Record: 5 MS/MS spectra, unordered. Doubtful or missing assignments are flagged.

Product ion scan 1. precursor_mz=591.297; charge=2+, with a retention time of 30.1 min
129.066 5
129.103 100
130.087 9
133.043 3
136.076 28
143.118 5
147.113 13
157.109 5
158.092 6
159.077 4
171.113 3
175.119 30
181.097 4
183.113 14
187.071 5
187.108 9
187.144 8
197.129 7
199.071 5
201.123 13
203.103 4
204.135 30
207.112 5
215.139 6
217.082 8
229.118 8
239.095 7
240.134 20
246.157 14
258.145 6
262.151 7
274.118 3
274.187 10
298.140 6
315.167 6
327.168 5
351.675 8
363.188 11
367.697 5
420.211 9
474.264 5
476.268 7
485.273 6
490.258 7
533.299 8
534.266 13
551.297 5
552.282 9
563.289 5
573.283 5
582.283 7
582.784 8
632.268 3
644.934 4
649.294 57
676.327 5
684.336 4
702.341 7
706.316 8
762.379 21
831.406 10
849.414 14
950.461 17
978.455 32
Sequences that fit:
- RTFEDISE(cam)K | 65%
- RTFEDISEK(cam) | 10%
- anything else | 25%
Fragment assignments (best match): {"y1": 147.113, "y3": 420.211, "y4": 533.299, "b4": 534.266, "b5": 649.294, "b6": 762.379, "b7": 849.414, "y1-H2O": 129.103, "y1-NH3": 130.087, "y2-H2O": 315.167, "y4-H2O++": 258.145, "b5-NH3": 632.268, "b7-H2O": 831.406, "precursor-H2O++": 582.283, "precursor-NH3++": 582.784}

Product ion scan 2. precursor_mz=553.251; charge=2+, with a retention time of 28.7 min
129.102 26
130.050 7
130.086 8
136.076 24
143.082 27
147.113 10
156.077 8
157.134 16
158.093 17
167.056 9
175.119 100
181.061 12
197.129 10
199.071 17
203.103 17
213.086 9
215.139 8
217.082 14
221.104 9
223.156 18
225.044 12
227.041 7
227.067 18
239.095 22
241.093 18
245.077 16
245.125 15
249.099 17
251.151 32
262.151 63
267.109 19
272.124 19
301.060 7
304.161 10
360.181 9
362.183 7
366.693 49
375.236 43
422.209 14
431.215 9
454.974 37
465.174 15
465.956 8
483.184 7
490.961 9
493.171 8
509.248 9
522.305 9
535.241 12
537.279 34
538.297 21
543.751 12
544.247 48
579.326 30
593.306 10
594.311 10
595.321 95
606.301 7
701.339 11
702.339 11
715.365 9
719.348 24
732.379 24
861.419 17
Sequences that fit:
- Q(deam)DEHGYISR | 98%
Backbone bonds with an ion: 7 of 8
Protein match: Heat shock protein beta-1 (HSPB1, P04792)
Location: 128-136
Fragment assignments: {"y1": 175.119, "y2": 262.151, "y3": 375.236, "y4": 538.297, "y5": 595.321, "y6": 732.379, "y6++": 366.693, "y7": 861.419, "y7++": 431.215, "b2": 245.077, "y1-NH3": 158.093, "y2-NH3": 245.125, "y7-H2O++": 422.209, "b2-H2O": 227.067, "b4-H2O": 493.171, "a2": 217.082, "precursor-H2O++": 544.247, "internal EH-H2O": 249.099, "internal EH": 267.109, "immonium Y": 136.076}

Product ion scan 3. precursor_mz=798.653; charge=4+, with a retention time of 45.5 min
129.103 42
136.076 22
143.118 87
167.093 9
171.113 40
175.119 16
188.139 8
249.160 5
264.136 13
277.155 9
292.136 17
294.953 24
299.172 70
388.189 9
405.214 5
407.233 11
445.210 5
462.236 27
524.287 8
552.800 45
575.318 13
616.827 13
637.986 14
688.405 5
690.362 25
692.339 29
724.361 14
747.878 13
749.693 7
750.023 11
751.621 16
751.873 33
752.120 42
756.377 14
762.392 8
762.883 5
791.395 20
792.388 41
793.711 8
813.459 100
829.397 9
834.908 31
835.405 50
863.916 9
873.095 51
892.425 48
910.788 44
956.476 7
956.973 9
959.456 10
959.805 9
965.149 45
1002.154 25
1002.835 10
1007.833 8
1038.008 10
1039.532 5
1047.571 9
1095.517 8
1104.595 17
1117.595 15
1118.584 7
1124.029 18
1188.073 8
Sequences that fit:
- GLQYLLEKGDYKDSSDFGAPH(cam)PQVQSVR | 75%
- anything else | 25%
Fragment assignments: {"y1": 175.119, "y7": 813.459, "y7++": 407.233, "y9": 1104.595, "y9++": 552.800, "y11++": 616.827, "y12++": 690.362, "y13++": 747.878, "y14++": 791.395, "y15++": 834.908, "y16++": 892.425, "y17++": 956.476, "y17+++": 637.986, "y18++": 1038.008, "y18+++": 692.339, "y19++": 1095.517, "y20++": 1124.029, "y20+++": 749.693, "y21++": 1188.073, "y21+++": 792.388, "y22+++": 835.405, "y23+++": 873.095, "y24+++": 910.788, "y25+++": 965.149, "y26+++": 1007.833, "b2": 171.113, "b3": 299.172, "b4": 462.236, "b5": 575.318, "b6": 688.405, "b10": 1117.595, "b13++": 762.392, "b21+++": 793.711, "b4-NH3": 445.210, "a2": 143.118, "internal YL-CO": 249.160, "internal YL": 277.155, "internal LQY": 405.214, "immonium Y": 136.076, "y20+++ isotope": 750.023, "y17++ isotope": 956.973}

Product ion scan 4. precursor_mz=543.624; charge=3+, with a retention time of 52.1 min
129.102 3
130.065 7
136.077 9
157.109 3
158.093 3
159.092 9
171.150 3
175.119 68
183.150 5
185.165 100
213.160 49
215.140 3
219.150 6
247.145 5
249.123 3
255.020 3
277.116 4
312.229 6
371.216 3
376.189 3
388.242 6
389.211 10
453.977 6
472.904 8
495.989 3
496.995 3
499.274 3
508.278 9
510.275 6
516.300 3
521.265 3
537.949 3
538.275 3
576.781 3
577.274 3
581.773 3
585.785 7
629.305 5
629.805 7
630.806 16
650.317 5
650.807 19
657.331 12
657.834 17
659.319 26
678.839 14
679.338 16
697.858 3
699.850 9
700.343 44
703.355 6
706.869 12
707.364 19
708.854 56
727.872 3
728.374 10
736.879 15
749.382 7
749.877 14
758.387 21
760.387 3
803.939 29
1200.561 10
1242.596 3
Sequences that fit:
- LVVFELENFQGRR with a sodium ion in place of a proton (+21.982 Da); the site is not settled | 90%
Protein match: Beta-crystallin B1 (CRYBB1, P53674)
Location: 61-73
Fragment assignments: {"y1": 175.119, "y3": 388.242, "y4": 516.300, "y6++": 389.211, "y8++": 510.275, "y9++": 585.785, "y10++": 659.319, "y11++": 708.854, "y11+++": 472.904, "y12++": 758.387, "b2": 213.160, "b3": 312.229, "b12++": 727.872, "y1-H2O": 157.109, "y1-NH3": 158.093, "y3-NH3": 371.216, "y4-NH3": 499.274, "y6-NH3": 760.387, "y9-H2O++": 576.781, "y9-NH3++": 577.274, "y10-H2O++": 650.317, "y10-NH3++": 650.807, "y11-H2O++": 699.850, "y11-NH3++": 700.343, "y12-H2O++": 749.382, "y12-NH3++": 749.877, "a2": 185.165, "precursor-NH3+++": 537.949, "internal VF-CO": 219.150, "internal VF": 247.145}

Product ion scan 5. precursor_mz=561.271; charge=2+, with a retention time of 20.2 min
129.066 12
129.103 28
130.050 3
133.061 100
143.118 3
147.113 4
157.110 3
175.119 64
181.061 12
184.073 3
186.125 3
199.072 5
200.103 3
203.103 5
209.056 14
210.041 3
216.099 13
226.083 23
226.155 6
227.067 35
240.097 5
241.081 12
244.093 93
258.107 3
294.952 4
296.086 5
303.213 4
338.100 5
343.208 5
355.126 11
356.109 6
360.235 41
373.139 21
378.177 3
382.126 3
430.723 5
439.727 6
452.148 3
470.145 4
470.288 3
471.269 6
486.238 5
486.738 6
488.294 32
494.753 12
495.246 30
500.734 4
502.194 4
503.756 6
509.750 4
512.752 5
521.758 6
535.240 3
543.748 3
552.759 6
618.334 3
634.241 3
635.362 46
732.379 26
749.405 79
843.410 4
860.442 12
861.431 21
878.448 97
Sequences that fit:
- DQENFQGKR | 99%
Backbone bonds with an ion: 8 of 8
Protein match: Beta-crystallin A3 (CRYBA1, P05813)
Location: 37-45
Fragment assignments: {"y1": 175.119, "y2": 303.213, "y3": 360.235, "y4": 488.294, "y5": 635.362, "y6": 749.405, "y7": 878.448, "y7++": 439.727, "y8++": 503.756, "b2": 244.093, "b3": 373.139, "b5": 634.241, "y3-NH3": 343.208, "y4-NH3": 471.269, "y5-NH3": 618.334, "y6-NH3": 732.379, "y7-H2O": 860.442, "y7-H2O++": 430.723, "y8-H2O++": 494.753, "y8-NH3++": 495.246, "b2-H2O": 226.083, "b2-NH3": 227.067, "b3-H2O": 355.126, "b3-NH3": 356.109, "a2": 216.099, "precursor-NH3++": 552.759, "internal GK": 186.125, "internal QE-H2O": 240.097, "internal QE": 258.107}

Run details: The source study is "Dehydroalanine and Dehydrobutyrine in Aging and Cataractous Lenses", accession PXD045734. Organism of origin: Homo sapiens. Proteins were cut into peptides with trypsin. MS2 spectra: HCD, acquired on Q Exactive.